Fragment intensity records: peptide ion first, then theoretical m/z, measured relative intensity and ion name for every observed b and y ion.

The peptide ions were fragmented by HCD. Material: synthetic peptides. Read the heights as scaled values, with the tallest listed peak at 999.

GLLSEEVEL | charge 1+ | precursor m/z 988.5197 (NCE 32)
- 171.113; 695 [b2]
- 261.145; 293 [y2]
- 284.197; 999 [b3]
- 371.229; 782 [b4]
- 500.271; 423 [b5]
- 629.314; 836 [b6]
- 728.383; 315 [b7]

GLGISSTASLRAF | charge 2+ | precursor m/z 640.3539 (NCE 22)
- 166.086; 70 [y1]
- 171.113; 100 [b2]
- 228.134; 190 [b3]
- 237.123; 50 [y2]
- 341.218; 340 [b4]
- 393.224; 120 [y3]
- 428.250; 170 [b5]
- 470.248; 30 [y9(2+)]
- 506.309; 60 [y4]
- 515.282; 70 [b6]
- 522.296; 90 [b11(2+)]
- 526.790; 60 [y10(2+)]
- 555.301; 250 [y11(2+)]
- 557.814; 200 [b12(2+)]
- 593.341; 230 [y5]
- 611.843; 20 [y12(2+)]
- 616.330; 70 [b7]
- 664.378; 300 [y6]
- 687.367; 70 [b8]
- 765.425; 310 [y7]
- 774.399; 50 [b9]
- 852.457; 370 [y8]
- 887.483; 30 [b10]
- 939.489; 999 [y9]
- 1043.584; 40 [b11]
- 1052.573; 30 [y10]
- 1109.595; 130 [y11]

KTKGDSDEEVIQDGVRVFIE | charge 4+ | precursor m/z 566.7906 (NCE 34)
- 148.060; 999 [y1]
- 230.150; 30 [b2]
- 261.145; 130 [y2]
- 358.245; 20 [b3]
- 366.680; 30 [b7(2+)]
- 431.201; 40 [b8(2+)]
- 495.722; 360 [b9(2+)]
- 530.293; 40 [b5]
- 545.257; 430 [b10(2+)]
- 586.627; 210 [b16(3+)]
- 601.799; 110 [b11(2+)]
- 617.325; 20 [b6]
- 619.650; 30 [b17(3+)]
- 663.382; 70 [y5]
- 665.828; 30 [b12(2+)]
- 723.341; 20 [b13(2+)]
- 732.352; 40 [b7]
- 762.451; 30 [y6]
- 819.472; 100 [y7]
- 861.395; 30 [b8]
- 879.437; 90 [b16(2+)]
- 928.971; 120 [b17(2+)]
- 934.499; 110 [y8]
- 990.437; 140 [b9]
- 1002.505; 140 [b18(2+)]
- 1062.558; 40 [y9]
- 1089.506; 110 [b10]
- 1202.590; 20 [b11]

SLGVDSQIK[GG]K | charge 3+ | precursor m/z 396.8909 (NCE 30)
- 147.113; 649 [y1]
- 201.123; 749 [b2]
- 258.145; 180 [b3]
- 357.213; 80 [b4]
- 359.216; 30 [y5(2+)]
- 389.251; 829 [y2]
- 416.730; 80 [y6(2+)]
- 466.264; 120 [y7(2+)]
- 472.240; 50 [b5]
- 502.335; 609 [y3]
- 630.393; 200 [y4]
- 717.425; 420 [y5]
- 832.452; 999 [y6]
- 931.521; 50 [y7]

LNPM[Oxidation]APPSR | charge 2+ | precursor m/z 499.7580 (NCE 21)
- 228.134; 70 [b2]
- 386.195; 999 [y7(2+)]
- 443.216; 20 [y8(2+)]
- 456.257; 40 [y4]
- 527.294; 20 [y5]
- 543.260; 10 [b5]
- 771.382; 120 [y7]

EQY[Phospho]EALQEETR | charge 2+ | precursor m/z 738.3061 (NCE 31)
- 175.119; 110 [y1]
- 258.108; 120 [b2]
- 276.167; 280 [y2]
- 405.209; 250 [y3]
- 501.138; 60 [b3]
- 534.252; 579 [y4]
- 630.181; 10 [b4]
- 662.310; 999 [y5]
- 701.218; 20 [b5]
- 775.394; 789 [y6]
- 814.302; 10 [b6]
- 846.432; 739 [y7]
- 975.474; 490 [y8]
- 1218.504; 480 [y9]

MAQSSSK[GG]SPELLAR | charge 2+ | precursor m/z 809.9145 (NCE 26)
- 175.119; 100 [y1]
- 203.085; 100 [b2]
- 246.156; 210 [y2]
- 331.143; 310 [b3]
- 359.240; 210 [y3]
- 418.175; 190 [b4]
- 472.324; 130 [y4]
- 505.208; 50 [b5]
- 557.814; 60 [y9(2+)]
- 592.240; 30 [b6]
- 644.846; 180 [y11(2+)]
- 698.420; 789 [y6]
- 708.876; 400 [y12(2+)]
- 744.394; 240 [y13(2+)]
- 785.452; 999 [y7]
- 834.377; 230 [b7]
- 921.409; 260 [b8]
- 1027.589; 370 [y8]
- 1114.621; 589 [y9]
- 1147.505; 40 [b10]
- 1201.654; 539 [y10]
- 1260.589; 90 [b11]
- 1288.686; 769 [y11]
- 1373.673; 110 [b12]
- 1416.744; 70 [y12]
- 1444.710; 60 [b13]

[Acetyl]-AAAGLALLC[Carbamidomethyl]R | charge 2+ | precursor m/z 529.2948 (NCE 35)
- 175.119; 160 [y1]
- 185.092; 819 [b2]
- 256.129; 589 [b3]
- 313.151; 999 [b4]
- 335.150; 210 [y2]
- 426.235; 270 [b5]
- 448.234; 370 [y3]
- 497.272; 150 [b6]
- 561.318; 529 [y4]
- 632.355; 999 [y5]
- 745.439; 240 [y6]
- 802.460; 819 [y7]
- 873.497; 160 [y8]
- 944.535; 30 [y9]

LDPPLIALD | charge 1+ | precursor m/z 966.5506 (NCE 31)
- 247.129; 20 [y2]
- 326.171; 40 [b3]
- 423.224; 140 [b4]
- 536.308; 160 [b5]
- 641.387; 60 [y6]
- 649.392; 430 [b6]
- 720.429; 380 [b7]
- 738.440; 999 [y7]
- 833.513; 180 [b8]

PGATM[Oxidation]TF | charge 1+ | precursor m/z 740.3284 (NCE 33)
- 155.081; 349 [b2]
- 226.119; 999 [b3]
- 267.134; 180 [y2]
- 327.166; 987 [b4]
- 414.169; 409 [y3]
- 474.202; 530 [b5]
- 575.249; 277 [b6]

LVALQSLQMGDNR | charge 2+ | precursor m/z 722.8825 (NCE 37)
- 175.119; 769 [y1]
- 213.160; 999 [b2]
- 284.197; 649 [b3]
- 289.162; 999 [y2]
- 461.210; 190 [y4]
- 592.251; 270 [y5]
- 720.309; 260 [y6]
- 833.393; 270 [y7]
- 920.425; 719 [y8]
- 1048.484; 310 [y9]
- 1161.568; 290 [y10]
- 1232.605; 310 [y11]

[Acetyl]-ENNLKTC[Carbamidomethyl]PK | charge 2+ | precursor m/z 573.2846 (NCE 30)
- 147.113; 130 [y1]
- 244.166; 999 [y2]
- 286.103; 240 [b2]
- 317.173; 10 [y5(2+)]
- 373.715; 50 [y6(2+)]
- 400.146; 599 [b3]
- 404.196; 370 [y3]
- 430.737; 290 [y7(2+)]
- 487.758; 909 [y8(2+)]
- 505.244; 829 [y4]
- 513.230; 180 [b4]
- 633.339; 759 [y5]
- 641.325; 10 [b5]
- 742.373; 60 [b6]
- 746.423; 330 [y6]
- 860.466; 150 [y7]
- 902.404; 100 [b7]
- 974.509; 130 [y8]

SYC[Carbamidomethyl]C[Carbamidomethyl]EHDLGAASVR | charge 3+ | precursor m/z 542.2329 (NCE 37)
- 175.119; 300 [y1]
- 251.103; 170 [b2]
- 274.187; 60 [y2]
- 361.219; 180 [y3]
- 411.133; 30 [b3]
- 432.257; 320 [y4]
- 463.246; 380 [y9(2+)]
- 503.294; 200 [y5]
- 527.767; 40 [y10(2+)]
- 560.315; 999 [y6]
- 607.783; 240 [y11(2+)]
- 673.399; 709 [y7]
- 687.798; 649 [y12(2+)]
- 769.330; 30 [y13(2+)]
- 788.426; 689 [y8]
- 925.485; 360 [y9]
- 952.292; 20 [b7]
- 1054.528; 180 [y10]
- 1214.558; 40 [y11]

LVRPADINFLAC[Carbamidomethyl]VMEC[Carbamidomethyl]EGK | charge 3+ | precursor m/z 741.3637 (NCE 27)
- 147.113; 110 [y1]
- 204.134; 130 [y2]
- 213.160; 50 [b2]
- 333.177; 70 [y3]
- 369.261; 90 [b3]
- 440.256; 370 [b8(2+)]
- 493.208; 240 [y4]
- 506.698; 200 [y8(2+)]
- 513.790; 959 [b9(2+)]
- 542.217; 70 [y9(2+)]
- 570.332; 420 [b10(2+)]
- 598.759; 60 [y10(2+)]
- 605.851; 280 [b11(2+)]
- 622.250; 300 [y5]
- 652.378; 190 [b6]
- 685.866; 130 [b12(2+)]
- 735.400; 70 [b13(2+)]
- 753.291; 879 [y6]
- 765.462; 160 [b7]
- 852.359; 430 [y7]
- 879.505; 759 [b8]
- 1012.390; 759 [y8]
- 1026.573; 779 [b9]
- 1083.427; 999 [y9]
- 1139.657; 190 [b10]
- 1196.511; 210 [y10]
- 1210.694; 230 [b11]
- 1343.579; 50 [y11]
- 1370.725; 40 [b12]
- 1469.793; 50 [b13]